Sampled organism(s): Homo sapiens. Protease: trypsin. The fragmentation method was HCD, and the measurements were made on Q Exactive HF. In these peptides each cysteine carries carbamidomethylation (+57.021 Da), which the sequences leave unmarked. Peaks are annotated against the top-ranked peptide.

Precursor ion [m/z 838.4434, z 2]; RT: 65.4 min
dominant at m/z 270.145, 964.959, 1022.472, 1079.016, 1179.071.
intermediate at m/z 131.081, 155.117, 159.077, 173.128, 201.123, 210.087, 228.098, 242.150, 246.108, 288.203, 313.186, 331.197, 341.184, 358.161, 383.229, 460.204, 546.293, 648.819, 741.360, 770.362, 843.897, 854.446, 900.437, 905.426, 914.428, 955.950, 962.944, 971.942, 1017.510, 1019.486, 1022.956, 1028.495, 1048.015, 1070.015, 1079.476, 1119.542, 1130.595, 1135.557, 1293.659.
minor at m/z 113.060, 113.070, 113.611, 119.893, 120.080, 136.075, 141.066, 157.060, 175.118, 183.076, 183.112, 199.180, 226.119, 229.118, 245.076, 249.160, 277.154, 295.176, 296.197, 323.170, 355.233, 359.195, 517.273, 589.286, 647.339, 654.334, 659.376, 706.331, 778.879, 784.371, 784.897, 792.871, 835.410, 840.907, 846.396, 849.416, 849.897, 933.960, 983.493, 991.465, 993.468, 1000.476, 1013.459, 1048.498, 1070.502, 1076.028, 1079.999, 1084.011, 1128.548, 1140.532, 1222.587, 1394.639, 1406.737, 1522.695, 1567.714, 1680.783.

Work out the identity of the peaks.
175.118 [y(1)], 288.203 [y(2)], 517.273 [y(4)], 654.334 [y(5)], 741.360 [y(6)], 854.446 [y(7)], 1017.510 [y(8)], 1130.595 [y(9)], 1293.659 [y(10)], 647.339 [y(10)^2+], 1406.737 [y(11)], 157.060 [b(1)], 270.145 [b(2)], 383.229 [b(3)], 546.293 [b(4)], 659.376 [b(5)], 1000.476 [y(8)-NH3], 242.150 [a(2)], 355.233 [a(3)], 136.075 [imm Y]

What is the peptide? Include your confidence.
[Formyl]-QLIYLYLSHNDIR
Chance of being right: 90%